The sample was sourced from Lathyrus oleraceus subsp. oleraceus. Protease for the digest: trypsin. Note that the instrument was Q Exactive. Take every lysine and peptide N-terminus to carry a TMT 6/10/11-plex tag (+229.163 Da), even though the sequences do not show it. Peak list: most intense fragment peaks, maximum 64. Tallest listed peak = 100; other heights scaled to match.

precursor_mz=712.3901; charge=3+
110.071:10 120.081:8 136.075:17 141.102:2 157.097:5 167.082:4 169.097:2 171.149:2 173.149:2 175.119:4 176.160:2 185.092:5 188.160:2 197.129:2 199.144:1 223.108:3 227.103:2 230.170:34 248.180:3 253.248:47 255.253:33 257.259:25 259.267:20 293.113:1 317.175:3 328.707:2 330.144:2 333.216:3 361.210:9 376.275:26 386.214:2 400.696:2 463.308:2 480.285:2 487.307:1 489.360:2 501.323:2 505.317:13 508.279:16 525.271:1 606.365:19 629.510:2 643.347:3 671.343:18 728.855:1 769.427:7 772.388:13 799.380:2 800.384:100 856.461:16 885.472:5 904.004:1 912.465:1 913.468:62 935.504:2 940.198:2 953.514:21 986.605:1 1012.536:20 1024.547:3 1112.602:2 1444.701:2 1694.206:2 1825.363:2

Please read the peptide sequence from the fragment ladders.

The uncharged mass of the precursor at m/z 712.3901 (3+) is 2134.148 Da.

Take water plus a proton (19.018) as the start and read the y series from the C-terminus:
y1 376.275: +357.257 = K(+229.16)
y2 505.317: +129.042 = E
y3 606.365: +101.048 = T
y4 769.427: +163.062 = Y
y5 856.461: +87.034 = S
y6 953.514: +97.053 = P
y7 1024.547: +71.033 = A
From the final y ion to the full peptide (MH+): 1110.61 = residues not identified by this step

b ladder from the N-terminus, baseline proton = 1.007:
b1 361.210: +360.203 = M with the terminal +229.16
b2 508.279: +147.069 = F
b3 671.343: +163.064 = Y
b4 800.384: +129.041 = E
b5 913.468: +113.084 = L/I
b6 1012.536: +99.068 = V

b 1012.536 plus y 1024.547 differs from the neutral mass plus two protons by 99.08 = V

The matched peptide is MFYEIVVAPSYTEK, calculated mass 2134.143 Da. The ladders do not distinguish L from I.

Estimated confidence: 99%
Matched peaks:
376.275	y1
505.317	y2
606.365	y3
769.427	y4
856.461	y5
953.514	y6
1024.547	y7
361.210	b1
508.279	b2
671.343	b3
800.384	b4
913.468	b5
1012.536	b6
487.307	y2-H2O
935.504	y6-H2O
333.216	a1
480.285	a2
643.347	a3
772.388	a4
885.472	a5
141.102	int AP-CO
157.097	int PS-CO
167.082	int PS-H2O
169.097	int AP
171.149	int VV-CO
185.092	int PS
199.144	int VV
293.113	int YE
120.081	imm(F)
136.075	imm(Y)
230.170	whole tag